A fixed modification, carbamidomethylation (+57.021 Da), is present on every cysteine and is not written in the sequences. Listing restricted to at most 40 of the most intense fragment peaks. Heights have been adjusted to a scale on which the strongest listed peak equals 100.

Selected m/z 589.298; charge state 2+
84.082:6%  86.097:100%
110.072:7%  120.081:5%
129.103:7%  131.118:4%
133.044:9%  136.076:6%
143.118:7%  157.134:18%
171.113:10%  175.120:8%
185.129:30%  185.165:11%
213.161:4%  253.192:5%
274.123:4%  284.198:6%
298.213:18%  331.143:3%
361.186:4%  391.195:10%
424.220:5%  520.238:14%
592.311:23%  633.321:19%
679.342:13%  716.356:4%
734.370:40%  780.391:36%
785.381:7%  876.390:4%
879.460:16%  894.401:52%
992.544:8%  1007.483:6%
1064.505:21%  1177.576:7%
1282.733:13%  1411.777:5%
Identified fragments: 175.120 (y1), 391.195 (y3), 520.238 (y4), 633.321 (y5), 734.370 (y6), 894.401 (y7), 1007.483 (y8), 1064.505 (y9), 171.113 (b2), 284.198 (b3), 716.356 (y6-18), 876.390 (y7-18), 143.118 (a2), 274.123 (internal-LC), 331.143 (internal-GLC), 86.097 (L/I immonium), 133.044 (C(cam) immonium)
Putative peptide: LGLCTLESER
How sure: 0.99
Modified residues: only the fixed ones
Chemical formula: C48H84N14O18S
Monoisotopic mass: 1176.5809 Da
Bonds covered: 8 of 9
Precursor neutral mass: 1176.581 Da
Residues whose order the peaks leave open: S8-E9

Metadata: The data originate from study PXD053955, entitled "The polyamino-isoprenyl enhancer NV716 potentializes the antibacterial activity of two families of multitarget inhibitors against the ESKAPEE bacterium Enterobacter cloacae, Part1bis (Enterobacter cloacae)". Derived from Enterobacter cloacae. Enzyme used for proteolysis: trypsin. The mass spectrometer was Q Exactive Plus. The software merged each recognised isotope cluster into one peak at charge 1.